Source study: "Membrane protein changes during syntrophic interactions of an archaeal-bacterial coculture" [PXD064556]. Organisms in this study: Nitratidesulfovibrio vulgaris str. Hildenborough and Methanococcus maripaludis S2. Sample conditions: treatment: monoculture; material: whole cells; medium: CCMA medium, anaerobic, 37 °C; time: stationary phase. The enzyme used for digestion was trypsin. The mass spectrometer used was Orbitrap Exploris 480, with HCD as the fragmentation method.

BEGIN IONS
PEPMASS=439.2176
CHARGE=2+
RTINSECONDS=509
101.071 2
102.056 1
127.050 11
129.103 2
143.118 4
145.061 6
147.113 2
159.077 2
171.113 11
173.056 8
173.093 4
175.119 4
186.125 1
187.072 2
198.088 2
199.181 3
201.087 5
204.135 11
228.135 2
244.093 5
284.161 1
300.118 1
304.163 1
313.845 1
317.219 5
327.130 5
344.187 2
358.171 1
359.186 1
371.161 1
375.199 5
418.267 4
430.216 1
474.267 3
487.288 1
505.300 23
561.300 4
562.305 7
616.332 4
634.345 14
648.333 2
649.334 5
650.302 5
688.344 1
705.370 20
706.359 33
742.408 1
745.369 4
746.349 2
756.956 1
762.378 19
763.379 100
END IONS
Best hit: GDAESTIGK (99%)
Modifications: none
Monoisotopic mass: 876.4189 Da
Precursor error: +2.0 ppm
Matched intensity: 25%
Backbone bonds with an ion: 7 of 8
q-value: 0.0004
From protein: Elongation factor 2 (fusA, Q6LXI2)
Neutral mass: 876.421 Da
Order not shown by the fragments: G1-D2
Fragment ions: imm. E = 102.056, y1-H2O = 129.103, a2 = 145.061, y1 = 147.113, b2 = 173.056, y2-H2O = 186.125, y2 = 204.135, b3 = 244.093, y3 = 317.219, y7-H2O++ = 344.187, y4 = 418.267, precursor-H2O++ = 430.216, y5-H2O = 487.288, y5 = 505.300, y6-H2O = 616.332, y6 = 634.345
Probably co-isolated: IGGSSVAER (2+), giving b2 = 171.113, y1 = 175.119, b3 = 228.135, y2 = 304.163, y3 = 375.199, y4 = 474.267, y5 = 561.300, y6 = 648.333, y8 = 762.378